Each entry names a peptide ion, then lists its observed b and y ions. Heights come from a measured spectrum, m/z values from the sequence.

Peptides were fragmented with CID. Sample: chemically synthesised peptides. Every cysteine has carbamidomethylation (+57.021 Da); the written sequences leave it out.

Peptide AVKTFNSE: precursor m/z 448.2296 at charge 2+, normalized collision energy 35
824.415(10)[y7] 748.399(140)[b7] 725.346(999)[y6] 661.367(170)[b6]
597.251(390)[y5] 547.324(130)[b5] 496.204(40)[y4] 412.711(50)[y7^2]
400.255(40)[b4] 374.703(30)[b7^2] 363.177(10)[y6^2] 349.135(120)[y3]
331.187(30)[b6^2] 299.208(110)[b3] 235.092(150)[y2] 200.631(10)[b4^2]
171.113(260)[b2] 148.060(70)[y1]

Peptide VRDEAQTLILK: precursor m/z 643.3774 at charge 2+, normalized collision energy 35
1139.642(460)[b10] 1030.578(150)[y9] 1026.558(999)[b9] 915.551(60)[y8]
913.474(579)[b8] 800.390(160)[b7] 786.508(120)[y7] 715.471(30)[y6]
699.342(120)[b6] 593.843(10)[y10^2] 587.413(70)[y5] 571.283(40)[b5]
570.325(20)[b10^2] 513.783(50)[b9^2] 500.246(110)[b4] 486.365(30)[y4]
457.241(80)[b8^2] 400.698(30)[b7^2] 373.281(110)[y3] 371.204(60)[b3]
260.197(250)[y2] 256.177(40)[b2]

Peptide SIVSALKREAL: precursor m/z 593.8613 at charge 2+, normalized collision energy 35
1055.621(40)[b10] 986.599(260)[y9] 984.584(20)[b9] 887.531(450)[y8]
855.541(240)[b8] 800.499(220)[y7] 729.462(420)[y6] 699.440(40)[b7]
616.378(260)[y5] 571.345(280)[b6] 550.345(719)[y10^2] 528.314(659)[b10^2]
493.803(999)[y9^2] 492.795(50)[b9^2] 488.283(280)[y4] 458.261(90)[b5]
444.269(300)[y8^2] 428.274(120)[b8^2] 400.753(80)[y7^2] 387.224(90)[b4]
365.235(30)[y6^2] 332.182(30)[y3] 308.692(10)[y5^2] 300.192(80)[b3]
203.139(20)[y2] 201.123(140)[b2]

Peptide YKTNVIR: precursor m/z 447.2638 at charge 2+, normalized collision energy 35
730.457(20)[y6] 719.409(40)[b6] 606.325(20)[b5] 602.362(999)[y5]
501.314(130)[y4] 393.213(30)[b3] 387.271(20)[y3] 365.732(130)[y6^2]
292.166(300)[b2] 288.203(30)[y2] 175.119(30)[y1]

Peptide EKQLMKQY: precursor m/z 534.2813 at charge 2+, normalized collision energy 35
499.287(272)[b4] 469.760(636)[y7^2] 443.744(636)[b7^2] 438.235(999)[y3]
386.203(363)[b3] 379.715(182)[b6^2] 310.140(454)[y2] 258.145(182)[b2]
182.081(272)[y1]

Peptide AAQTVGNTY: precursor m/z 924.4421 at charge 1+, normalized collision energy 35
853.405(10)[y8] 782.368(180)[y7] 743.368(999)[b8] 654.309(230)[y6]
642.321(260)[b7] 553.262(220)[y5] 528.278(120)[b6] 471.256(440)[b5]
454.193(30)[y4] 372.188(80)[b4] 283.129(20)[y2] 271.140(20)[b3]